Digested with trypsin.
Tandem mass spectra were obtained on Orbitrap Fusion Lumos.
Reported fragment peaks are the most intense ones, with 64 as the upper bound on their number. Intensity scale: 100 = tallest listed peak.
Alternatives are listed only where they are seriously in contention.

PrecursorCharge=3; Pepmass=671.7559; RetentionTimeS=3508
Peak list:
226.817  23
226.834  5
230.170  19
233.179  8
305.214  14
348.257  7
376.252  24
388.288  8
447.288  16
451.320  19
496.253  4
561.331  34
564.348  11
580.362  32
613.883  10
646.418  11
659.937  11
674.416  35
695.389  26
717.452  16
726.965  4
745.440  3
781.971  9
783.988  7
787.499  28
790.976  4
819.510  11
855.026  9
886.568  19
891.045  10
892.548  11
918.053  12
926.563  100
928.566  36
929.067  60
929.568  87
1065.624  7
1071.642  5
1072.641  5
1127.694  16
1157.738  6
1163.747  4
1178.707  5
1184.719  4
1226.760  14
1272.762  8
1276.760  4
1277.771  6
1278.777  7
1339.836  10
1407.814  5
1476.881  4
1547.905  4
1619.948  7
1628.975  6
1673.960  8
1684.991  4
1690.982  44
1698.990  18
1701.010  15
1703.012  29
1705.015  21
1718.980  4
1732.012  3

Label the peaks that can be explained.
451.32 (y1) | 580.36 (y2) | 695.39 (y3) | 1127.69 (y4) | 564.35 (y4²⁺) | 1226.76 (y5) | 613.88 (y5²⁺) | 1339.84 (y6) | 726.97 (y7²⁺) | 783.99 (y8²⁺) | 819.51 (y9²⁺) | 376.25 (b1) | 447.29 (b2) | 561.33 (b3) | 674.42 (b4) | 787.50 (b5) | 886.57 (b6) | 659.94 (b7²⁺) | 717.45 (b8²⁺) | 781.97 (b9²⁺) | 348.26 (a1) | 646.42 (a4) | 305.21 (tag ion)

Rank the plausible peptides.
[TMTpro]-AANIIVK[TMTpro]DEK[TMTpro]
How sure: 0.99

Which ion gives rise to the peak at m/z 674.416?
Peak m/z 674.416 -> b4: the first 4 residues (AANI), charge 1+.

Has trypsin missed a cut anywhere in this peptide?
Cleavage was missed after K7, for a total of 1.